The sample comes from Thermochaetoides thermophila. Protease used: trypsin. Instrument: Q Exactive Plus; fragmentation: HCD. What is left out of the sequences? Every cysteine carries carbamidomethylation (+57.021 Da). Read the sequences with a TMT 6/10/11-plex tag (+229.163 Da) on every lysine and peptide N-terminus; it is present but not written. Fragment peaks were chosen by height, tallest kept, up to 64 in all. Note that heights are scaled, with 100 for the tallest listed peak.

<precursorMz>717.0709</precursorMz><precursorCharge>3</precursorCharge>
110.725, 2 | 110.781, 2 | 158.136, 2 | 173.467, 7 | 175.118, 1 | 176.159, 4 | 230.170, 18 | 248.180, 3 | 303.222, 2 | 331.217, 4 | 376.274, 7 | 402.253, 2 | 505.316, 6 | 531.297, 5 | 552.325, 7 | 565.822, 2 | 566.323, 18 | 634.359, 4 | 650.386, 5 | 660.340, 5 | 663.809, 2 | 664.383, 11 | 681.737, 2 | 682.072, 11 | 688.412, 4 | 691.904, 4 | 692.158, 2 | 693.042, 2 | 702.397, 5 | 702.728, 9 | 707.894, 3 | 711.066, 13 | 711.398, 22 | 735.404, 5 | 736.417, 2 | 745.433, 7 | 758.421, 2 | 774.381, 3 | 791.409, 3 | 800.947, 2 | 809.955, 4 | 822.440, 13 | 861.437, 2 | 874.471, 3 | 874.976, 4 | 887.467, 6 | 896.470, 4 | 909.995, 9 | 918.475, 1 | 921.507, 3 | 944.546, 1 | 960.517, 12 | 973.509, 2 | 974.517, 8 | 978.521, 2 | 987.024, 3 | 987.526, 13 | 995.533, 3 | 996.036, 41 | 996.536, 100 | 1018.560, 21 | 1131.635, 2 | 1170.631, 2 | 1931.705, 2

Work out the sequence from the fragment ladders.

The precursor ion at m/z 717.0709 carries charge 3+, so its neutral mass is 2148.191 Da.

From a start of water plus a proton (19.018), the y ions read from the C-terminal end:
y1 376.274: +357.256 = K(+229.16)
y2 505.316: +129.042 = E
y3 634.359: +129.043 = E
y4 735.404: +101.045 = T
y5 822.440: +87.036 = S
y6 921.507: +99.067 = V
y7 1018.560: +97.053 = P
What is left from the last y ion to MH+: 1130.64 = a gap, not read here

b ions, from the N-terminus, starting at a proton (1.007):
b1 331.217: +330.210 = T with the terminal +229.16
b2 402.253: +71.036 = A
b3 531.297: +129.044 = E
b4 660.340: +129.043 = E
b5 774.381: +114.041 = N
b6 1131.635: +357.254 = K(+229.16)

The spectrum is assigned to TAEENKPVSTEEK, calculated mass 2148.188 Da.

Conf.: very high
Assignments:
ion	m/z
y1	376.27
y2	505.32
y3	634.36
y4	735.40
y5	822.44
y6	921.51
y7	1018.56
y8²⁺	688.41
y9²⁺	745.43
y10²⁺	809.96
y11²⁺	874.47
y12²⁺	910.00
b1	331.22
b2	402.25
b3	531.30
b4	660.34
b5	774.38
b6	1131.64
b6²⁺	566.32
b8²⁺	664.38
b9²⁺	707.89
b10²⁺	758.42
b12²⁺	887.47
y10-H2O²⁺	800.95
a1	303.22
precursor-H2O³⁺	711.07
precursor-NH3³⁺	711.40
intact tag	230.17
y11²⁺ M+1	874.98